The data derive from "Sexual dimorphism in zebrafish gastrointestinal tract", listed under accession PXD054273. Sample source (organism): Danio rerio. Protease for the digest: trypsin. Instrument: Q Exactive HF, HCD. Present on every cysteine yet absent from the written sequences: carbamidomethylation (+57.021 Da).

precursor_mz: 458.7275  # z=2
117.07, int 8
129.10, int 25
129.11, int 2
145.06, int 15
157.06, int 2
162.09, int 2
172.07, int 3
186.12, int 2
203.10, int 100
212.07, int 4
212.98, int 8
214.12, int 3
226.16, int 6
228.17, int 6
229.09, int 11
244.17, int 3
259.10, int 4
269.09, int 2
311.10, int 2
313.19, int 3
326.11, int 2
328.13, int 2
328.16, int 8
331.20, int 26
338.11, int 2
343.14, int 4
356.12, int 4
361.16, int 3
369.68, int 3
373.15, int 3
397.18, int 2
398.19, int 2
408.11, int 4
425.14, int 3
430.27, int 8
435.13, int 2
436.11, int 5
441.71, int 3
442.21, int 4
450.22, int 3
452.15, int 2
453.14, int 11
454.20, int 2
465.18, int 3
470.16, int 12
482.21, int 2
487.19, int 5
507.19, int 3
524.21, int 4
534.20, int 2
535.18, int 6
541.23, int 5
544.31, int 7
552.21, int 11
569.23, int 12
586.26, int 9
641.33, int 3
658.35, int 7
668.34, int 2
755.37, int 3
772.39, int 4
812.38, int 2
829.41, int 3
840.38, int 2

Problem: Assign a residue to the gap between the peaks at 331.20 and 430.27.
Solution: They sit 99.07 apart, and that matches valine (V) (residue mass 99.07).

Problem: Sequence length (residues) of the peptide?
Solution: A total of 9 residues.

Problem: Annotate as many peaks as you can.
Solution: 117.07 = a2, 145.06 = b2, 172.07 = internal GN, 186.12 = internal NV-CO, 203.10 = y2, 214.12 = internal NV, 226.16 = internal KP, 228.17 = internal VK, 229.09 = internal NN, 259.10 = b3, 313.19 = y3-H2O, 328.16 = internal NNV, 331.20 = y3, 343.14 = internal NNN, 356.12 = b4-NH3, 373.15 = b4, 430.27 = y4, 442.21 = internal NNNV, 450.22 = parent-NH3²⁺, 470.16 = b5-NH3, 487.19 = b5, 544.31 = y5, 569.23 = b6-NH3, 586.26 = b6, 641.33 = y6-NH3, 658.35 = y6, 755.37 = y7-NH3, 772.39 = y7, 812.38 = y8-NH3, 829.41 = y8

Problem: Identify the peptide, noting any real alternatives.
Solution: SGNNNVKPS - secure, 99%

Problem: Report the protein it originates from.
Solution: MHC class I antigen ZBA transcript variant 1 (mhc1zba, A8E7F4), residues 345 to 353.

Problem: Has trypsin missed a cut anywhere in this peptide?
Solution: Count: 0.